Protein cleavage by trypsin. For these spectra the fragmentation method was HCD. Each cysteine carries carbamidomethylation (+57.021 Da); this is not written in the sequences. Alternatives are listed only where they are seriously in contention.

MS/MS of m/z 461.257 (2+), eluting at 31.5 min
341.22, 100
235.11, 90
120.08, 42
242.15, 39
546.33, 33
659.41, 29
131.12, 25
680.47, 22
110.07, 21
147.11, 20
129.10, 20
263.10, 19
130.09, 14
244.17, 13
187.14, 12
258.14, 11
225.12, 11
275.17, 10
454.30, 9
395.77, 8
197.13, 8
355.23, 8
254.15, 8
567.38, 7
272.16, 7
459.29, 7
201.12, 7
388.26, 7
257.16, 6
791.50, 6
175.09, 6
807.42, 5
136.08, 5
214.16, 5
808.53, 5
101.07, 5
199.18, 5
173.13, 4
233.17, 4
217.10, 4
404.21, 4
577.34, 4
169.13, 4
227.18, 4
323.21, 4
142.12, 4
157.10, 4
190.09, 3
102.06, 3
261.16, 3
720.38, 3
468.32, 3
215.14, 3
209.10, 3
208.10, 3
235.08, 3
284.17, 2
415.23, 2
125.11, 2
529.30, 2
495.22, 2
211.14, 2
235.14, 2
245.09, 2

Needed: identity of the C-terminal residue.
The residue is lysine (K).

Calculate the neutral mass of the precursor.
Computed: 920.499 Da. Method: (m/z − 1.00728) × 2.

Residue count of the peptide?
8 amino acid residues.

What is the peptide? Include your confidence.
DFLSALQK
Estimated confidence: 99%

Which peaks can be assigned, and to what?
- imm. Q, 101.07
- imm. F, 120.08
- y1-H2O, 129.10
- y1-NH3, 130.09
- y1, 147.11
- a2, 235.11
- b2-H2O, 245.09
- internal LSA-H2O, 254.15
- y2-H2O, 257.16
- y2-NH3, 258.14
- b2, 263.10
- internal LSA, 272.16
- y2, 275.17
- y3, 388.26
- y4, 459.29
- y5-NH3, 529.30
- y5, 546.33
- y6, 659.41
Likely interfering peptide: IQILLPPK/2 at m/z 461.31, with b2 242.15, y2 244.17, y3 341.22, b3 355.23, y4 454.30, b4 468.32, y6 680.47, y7 808.53